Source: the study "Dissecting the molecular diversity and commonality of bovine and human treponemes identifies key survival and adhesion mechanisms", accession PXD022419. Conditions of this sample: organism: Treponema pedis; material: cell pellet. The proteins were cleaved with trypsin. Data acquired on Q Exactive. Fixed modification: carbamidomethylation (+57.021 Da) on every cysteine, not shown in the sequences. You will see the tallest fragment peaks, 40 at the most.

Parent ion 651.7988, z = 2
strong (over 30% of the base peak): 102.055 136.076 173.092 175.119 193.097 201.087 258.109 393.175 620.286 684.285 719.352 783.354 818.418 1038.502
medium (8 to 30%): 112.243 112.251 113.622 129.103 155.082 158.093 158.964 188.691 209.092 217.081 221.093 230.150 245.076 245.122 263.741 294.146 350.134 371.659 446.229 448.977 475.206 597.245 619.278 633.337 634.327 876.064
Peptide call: AEGYVVSSSEM[+15.9949]K (99%)
Molecular formula: C54H87N13O22S | Explained intensity: 63% | Bond coverage: 6 of 11 | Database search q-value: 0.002 | Measured neutral mass: 1301.583 Da
Annotation:
y2: 294.146
y5: 597.245
y6: 684.285
y7: 783.354
b2: 201.087
b3: 258.109
y1-H2O: 129.103
y2-CH4SO: 230.150
y6-CH4SO: 620.286
y7-CH4SO: 719.352
y8-CH4SO: 818.418
y10-CH4SO: 1038.502
a2: 173.092
int. EGY: 350.134
imm(E): 102.055
imm(Y): 136.076